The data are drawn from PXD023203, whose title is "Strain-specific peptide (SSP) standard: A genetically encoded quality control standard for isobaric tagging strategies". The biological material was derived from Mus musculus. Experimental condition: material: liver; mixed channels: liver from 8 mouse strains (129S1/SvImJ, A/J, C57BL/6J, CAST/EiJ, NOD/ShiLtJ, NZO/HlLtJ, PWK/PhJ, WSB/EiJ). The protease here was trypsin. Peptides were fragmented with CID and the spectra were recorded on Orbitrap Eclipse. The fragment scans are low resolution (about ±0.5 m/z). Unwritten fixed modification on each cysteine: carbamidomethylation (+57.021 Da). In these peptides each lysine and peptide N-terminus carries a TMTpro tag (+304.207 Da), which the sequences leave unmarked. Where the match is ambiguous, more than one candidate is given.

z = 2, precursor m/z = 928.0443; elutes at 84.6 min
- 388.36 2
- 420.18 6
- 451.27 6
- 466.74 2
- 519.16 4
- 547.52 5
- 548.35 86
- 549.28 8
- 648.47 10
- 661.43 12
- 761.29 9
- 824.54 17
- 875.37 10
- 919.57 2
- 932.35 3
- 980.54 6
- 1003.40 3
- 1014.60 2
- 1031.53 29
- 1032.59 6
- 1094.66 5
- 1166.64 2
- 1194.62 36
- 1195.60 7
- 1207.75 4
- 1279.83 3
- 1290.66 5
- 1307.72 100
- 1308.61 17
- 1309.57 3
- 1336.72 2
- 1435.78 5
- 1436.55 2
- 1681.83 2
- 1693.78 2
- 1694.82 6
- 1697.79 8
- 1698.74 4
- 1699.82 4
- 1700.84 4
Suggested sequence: DVELNGVYIPK
Probability correct: 99%
Modifications: only the fixed ones; Intensity explained: 88%; Bond coverage: 10 of 10; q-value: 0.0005; Measured neutral mass: 1854.074 Da
Peaks accounted for:
b(1) 420.18
y(1) 451.27
b(2) 519.16
y(2) 548.35
y(2) M+1 549.28
b(3) 648.47
y(3) 661.43
b(4) 761.29
y(4) 824.54
b(5) 875.37
b(6) 932.35
y(6) 980.54
b(7)-NH3 1014.60
b(7) 1031.53
b(7) M+1 1032.59
y(7) 1094.66
a(8) 1166.64
b(8) 1194.62
b(8) M+1 1195.60
y(8) 1207.75
b(9)-NH3 1290.66
b(9) 1307.72
b(9) M+1 1308.61
y(9) 1336.72
y(10) 1435.78